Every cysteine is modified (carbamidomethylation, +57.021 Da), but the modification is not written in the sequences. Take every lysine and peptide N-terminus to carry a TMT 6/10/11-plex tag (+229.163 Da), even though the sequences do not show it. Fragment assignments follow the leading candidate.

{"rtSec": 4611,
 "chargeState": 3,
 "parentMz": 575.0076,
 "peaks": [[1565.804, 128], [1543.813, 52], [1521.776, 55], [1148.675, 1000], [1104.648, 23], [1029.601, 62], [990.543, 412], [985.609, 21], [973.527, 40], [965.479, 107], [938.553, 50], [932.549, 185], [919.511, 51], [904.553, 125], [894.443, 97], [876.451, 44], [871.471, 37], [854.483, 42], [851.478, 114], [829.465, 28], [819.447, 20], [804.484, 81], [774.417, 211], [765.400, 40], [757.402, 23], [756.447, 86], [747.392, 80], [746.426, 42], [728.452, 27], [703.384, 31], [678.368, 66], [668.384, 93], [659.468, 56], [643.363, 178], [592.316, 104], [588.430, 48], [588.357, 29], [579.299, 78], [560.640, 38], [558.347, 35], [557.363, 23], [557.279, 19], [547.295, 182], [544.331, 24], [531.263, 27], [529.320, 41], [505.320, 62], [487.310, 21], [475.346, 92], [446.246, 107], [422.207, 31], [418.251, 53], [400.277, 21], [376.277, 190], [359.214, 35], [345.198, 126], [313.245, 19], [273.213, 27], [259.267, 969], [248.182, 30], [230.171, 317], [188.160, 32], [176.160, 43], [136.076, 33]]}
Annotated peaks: 376.277 [y1], 475.346 [y2], 588.430 [y3], 659.468 [y4], 579.299 [b3], 678.368 [b4], 765.400 [b5], 894.443 [b6], 965.479 [b7], 747.392 [b5-H2O], 273.213 [a1], 136.076 [imm. Y], 230.171 [tag ion]
Proposed sequence: AYDVSEAVALVK
Chance of being right: 90%
Other candidates: none
Theoretical neutral mass: 1721.9969 Da
Bonds covered: 9 of 11
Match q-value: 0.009
Source protein: Large ribosomal subunit protein uL1 (rplA, Q06797)
Position in protein: 20-31
Taxon: Bacillus subtilis
Observed mass: 1722.001 Da
Residues the ladder does not order: A1-D3

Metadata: Source species: Bacillus subtilis PY79. The study asks how metabolic differentiation during sporulation, which depends on the mdfA (yjbA) gene, affects the proteome of mature Bacillus subtilis spores. Wild-type and mdfA deletion spores were labelled with two TMT10plex tags (129C and 130N), combined, and split into eight high-pH reversed-phase fractions. Conditions of this sample: strain: PY79; material: mature spores; extract: high pH reversed-phase peptide fraction; fraction: 4. Enzymatic digestion was performed using trypsin. Spectra from Orbitrap Fusion.